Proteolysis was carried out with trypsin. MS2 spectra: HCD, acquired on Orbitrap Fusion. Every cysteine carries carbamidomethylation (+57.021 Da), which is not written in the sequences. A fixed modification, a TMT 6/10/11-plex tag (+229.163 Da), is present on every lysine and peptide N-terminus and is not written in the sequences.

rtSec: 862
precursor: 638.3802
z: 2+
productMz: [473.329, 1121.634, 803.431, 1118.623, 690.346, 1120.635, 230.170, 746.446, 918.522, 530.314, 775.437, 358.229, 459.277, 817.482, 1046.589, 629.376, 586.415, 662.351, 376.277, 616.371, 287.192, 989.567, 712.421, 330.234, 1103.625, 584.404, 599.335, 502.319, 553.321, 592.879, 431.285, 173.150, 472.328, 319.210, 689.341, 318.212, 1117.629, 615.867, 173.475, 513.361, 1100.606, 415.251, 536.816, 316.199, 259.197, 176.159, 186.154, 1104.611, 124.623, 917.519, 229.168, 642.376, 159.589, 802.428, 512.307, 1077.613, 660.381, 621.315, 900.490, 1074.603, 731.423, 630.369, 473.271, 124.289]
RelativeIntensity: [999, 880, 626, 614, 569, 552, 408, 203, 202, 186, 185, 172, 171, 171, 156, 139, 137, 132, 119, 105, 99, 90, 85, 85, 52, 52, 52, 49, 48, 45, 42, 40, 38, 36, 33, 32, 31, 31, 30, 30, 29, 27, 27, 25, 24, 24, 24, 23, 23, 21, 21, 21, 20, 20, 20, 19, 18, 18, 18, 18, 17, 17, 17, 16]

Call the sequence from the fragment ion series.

The precursor, m/z 638.3802 with charge state 2+, has neutral mass 1274.746 Da.

y series, reading in from the C-terminus, initial value water plus a proton (19.018):
y1 376.277: +357.259 = K(+229.16)
y2 473.329: +97.052 = P
y3 586.415: +113.086 = L/I
y4 746.446: +160.031 = C(+57.02)
y5 817.482: +71.036 = A
y6 918.522: +101.040 = T
y7 989.567: +71.045 = A
From the final y ion to the whole peptide (MH+): 286.19 = G with the terminal +229.16

In the b series, reading runs from the N-terminus and begins at a proton (1.007):
b1 287.192: +286.185 = G with the terminal +229.16
b2 358.229: +71.037 = A
b3 459.277: +101.048 = T
b4 530.314: +71.037 = A
b5 690.346: +160.032 = C(+57.02)
b6 803.431: +113.085 = L/I
b7 900.490: +97.059 = P
Mass difference, last b ion to MH+ minus H2O: 357.25 = K(+229.16)

The matched peptide is GATACLPK, calculated mass 1274.742 Da. Telling L from I takes more than these masses.

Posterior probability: 99%
Explained peaks:
230.170	whole tag
259.197	a1
287.192	b1
330.234	a2
358.229	b2
376.277	y1
431.285	a3
459.277	b3
473.329	y2
502.319	a4
512.307	b4-H2O
530.314	b4
586.415	y3
629.376	prec-H2O^2
662.351	a5
690.346	b5
746.446	y4
775.437	a6
803.431	b6
817.482	y5
900.490	b7
918.522	y6
989.567	y7